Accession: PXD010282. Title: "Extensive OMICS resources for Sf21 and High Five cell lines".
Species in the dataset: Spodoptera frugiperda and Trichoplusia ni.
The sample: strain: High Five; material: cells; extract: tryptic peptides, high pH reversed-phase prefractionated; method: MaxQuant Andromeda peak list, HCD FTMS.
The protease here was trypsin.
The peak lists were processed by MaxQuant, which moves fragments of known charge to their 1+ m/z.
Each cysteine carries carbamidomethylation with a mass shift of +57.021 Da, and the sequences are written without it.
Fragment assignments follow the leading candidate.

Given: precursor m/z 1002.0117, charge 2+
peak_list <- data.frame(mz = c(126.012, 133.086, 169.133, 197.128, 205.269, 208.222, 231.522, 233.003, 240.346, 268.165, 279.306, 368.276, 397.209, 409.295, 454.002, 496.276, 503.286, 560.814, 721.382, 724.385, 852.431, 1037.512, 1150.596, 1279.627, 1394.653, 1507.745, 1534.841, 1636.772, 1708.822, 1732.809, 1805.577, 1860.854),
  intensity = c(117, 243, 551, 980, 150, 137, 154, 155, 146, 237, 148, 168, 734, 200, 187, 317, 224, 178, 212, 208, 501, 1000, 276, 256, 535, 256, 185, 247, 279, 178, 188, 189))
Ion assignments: 169.133 (a(2)), 197.128 (b(2)), 268.165 (internal-PVA), 397.209 (internal-PVAE), 496.276 (b(5)), 503.286 (y(4)), 721.382 (y(6)), 724.385 (b(7)), 852.431 (y(7)), 1037.512 (y(9)), 1150.596 (y(10)), 1279.627 (y(11)), 1394.653 (y(12)), 1507.745 (y(13)), 1636.772 (y(14))
Proposed peptide: VPVAELDEIGQMAFENIK (confidence 0.98)
Monoisotopic mass: 2002.0081 Da | Intensity explained: 69% | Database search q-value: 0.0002 | Order not shown by the fragments: V1-P2, V3-A4, G10-Q11, A13-F14, E15-K18